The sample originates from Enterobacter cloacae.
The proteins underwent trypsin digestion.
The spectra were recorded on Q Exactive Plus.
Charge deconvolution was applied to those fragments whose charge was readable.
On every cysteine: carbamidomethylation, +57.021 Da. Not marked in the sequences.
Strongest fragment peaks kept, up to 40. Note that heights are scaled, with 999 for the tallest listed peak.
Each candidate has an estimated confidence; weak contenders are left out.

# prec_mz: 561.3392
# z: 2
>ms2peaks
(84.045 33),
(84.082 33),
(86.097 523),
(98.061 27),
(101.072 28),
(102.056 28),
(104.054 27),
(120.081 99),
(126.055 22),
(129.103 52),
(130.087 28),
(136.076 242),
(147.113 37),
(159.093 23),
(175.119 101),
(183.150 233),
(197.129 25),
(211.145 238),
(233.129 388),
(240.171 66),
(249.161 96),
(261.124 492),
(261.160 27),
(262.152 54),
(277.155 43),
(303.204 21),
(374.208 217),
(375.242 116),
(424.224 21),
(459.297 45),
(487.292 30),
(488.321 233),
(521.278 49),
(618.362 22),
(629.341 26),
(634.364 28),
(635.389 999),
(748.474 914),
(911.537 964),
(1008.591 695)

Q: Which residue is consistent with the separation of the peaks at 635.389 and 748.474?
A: Spacing 113.085 -> leucine or isoleucine (L/I), residue mass 113.084.

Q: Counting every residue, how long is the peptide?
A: Number of residues: 9.

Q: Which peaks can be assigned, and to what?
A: y(1) +R = 175.119 | y(2) +S = 262.152 | y(4) +LL = 488.321 | y(5) +F = 635.389 | y(6) +I = 748.474 | y(7) +Y = 911.537 | y(8) +P = 1008.591 | b(2) +LP = 211.145 | b(3) +Y = 374.208 | b(4) +I = 487.292 | b(5) +F = 634.364 | y(5)-NH3 = 618.362 | a(2) = 183.150 | a(4) = 459.297 | int(PY-CO) = 233.129 | int(YI-CO) = 249.161 | int(PY) = 261.124 | int(IF) = 261.160 | int(YI) = 277.155 | int(YIF) = 424.224 | int(PYIF) = 521.278 | Imm-L/I = 86.097 | Imm-F = 120.081 | Imm-Y = 136.076

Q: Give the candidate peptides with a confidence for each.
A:
1. LPYIFLLSR (0.99)